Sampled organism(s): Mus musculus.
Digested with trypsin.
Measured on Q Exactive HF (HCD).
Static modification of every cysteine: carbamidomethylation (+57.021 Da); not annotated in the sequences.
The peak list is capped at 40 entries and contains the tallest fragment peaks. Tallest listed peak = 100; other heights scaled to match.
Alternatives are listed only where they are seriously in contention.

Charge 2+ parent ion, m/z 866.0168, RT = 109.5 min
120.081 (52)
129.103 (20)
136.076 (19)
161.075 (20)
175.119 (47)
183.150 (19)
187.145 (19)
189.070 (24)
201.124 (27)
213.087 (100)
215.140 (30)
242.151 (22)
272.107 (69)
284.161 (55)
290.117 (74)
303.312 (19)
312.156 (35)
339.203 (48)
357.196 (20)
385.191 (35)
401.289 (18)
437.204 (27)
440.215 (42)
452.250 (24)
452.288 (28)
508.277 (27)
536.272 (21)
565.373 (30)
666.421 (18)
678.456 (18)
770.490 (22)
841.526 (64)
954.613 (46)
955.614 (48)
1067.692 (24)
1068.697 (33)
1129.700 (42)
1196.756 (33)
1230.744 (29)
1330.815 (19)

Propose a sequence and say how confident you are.
[Gln->pyro-Glu]-QLPDVQLLAQQLLLR (secure)

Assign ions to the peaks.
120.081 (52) ?
129.103 (20) ?
136.076 (19) ?
161.075 (20) ?
175.119 (47) y1
183.150 (19) ?
187.145 (19) ?
189.070 (24) ?
201.124 (27) ?
213.087 (100) ?
215.140 (30) ?
242.151 (22) ?
272.107 (69) ?
284.161 (55) ?
290.117 (74) ?
303.312 (19) ?
312.156 (35) ?
339.203 (48) ?
357.196 (20) ?
385.191 (35) ?
401.289 (18) y3
437.204 (27) b4
440.215 (42) ?
452.250 (24) ?
452.288 (28) ?
508.277 (27) a5
536.272 (21) b5
565.373 (30) ?
666.421 (18) ?
678.456 (18) ?
770.490 (22) y6
841.526 (64) y7
954.613 (46) y8
955.614 (48) y8 M+1
1067.692 (24) y9
1068.697 (33) ?
1129.700 (42) ?
1196.756 (33) ?
1230.744 (29) ?
1330.815 (19) ?